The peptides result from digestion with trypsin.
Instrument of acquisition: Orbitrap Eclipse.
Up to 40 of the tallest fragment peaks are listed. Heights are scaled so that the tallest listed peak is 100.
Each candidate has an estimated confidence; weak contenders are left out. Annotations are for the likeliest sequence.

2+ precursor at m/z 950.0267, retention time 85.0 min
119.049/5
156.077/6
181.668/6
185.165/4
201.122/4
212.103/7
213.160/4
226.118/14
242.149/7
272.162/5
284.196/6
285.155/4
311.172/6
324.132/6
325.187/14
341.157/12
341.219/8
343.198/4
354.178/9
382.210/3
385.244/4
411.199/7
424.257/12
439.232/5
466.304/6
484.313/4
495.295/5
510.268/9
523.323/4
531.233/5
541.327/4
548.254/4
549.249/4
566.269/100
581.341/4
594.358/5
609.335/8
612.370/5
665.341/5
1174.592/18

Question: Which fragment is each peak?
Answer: y1 156.077, y3 341.157, y5 566.269, y6 665.341, y11 1174.592, b2 213.160, b3 341.219, b6 612.370, y3-NH3 324.132, b4-H2O 424.257, b5-H2O 523.323, b6-H2O 594.358, a2 185.165, int. TV 201.122, int. PQ 226.118, int. LQ 242.149, int. TVA 272.162, int. VAL 284.196, int. VNA 285.155, int. PQV 325.187, int. LQT 343.198, int. PQQ 354.178, int. NAVP 382.210, int. TVAL 385.244, int. PQQG 411.199, int. PQVN 439.232, int. PQVNA 510.268, int. PQVNAV 609.335

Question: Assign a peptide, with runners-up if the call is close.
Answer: VLQTVALPQVNAVPQQGH
ID confidence: 99%
Other contenders: nothing close

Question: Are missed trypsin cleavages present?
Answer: No.

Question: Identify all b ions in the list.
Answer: b2, b3 and b6.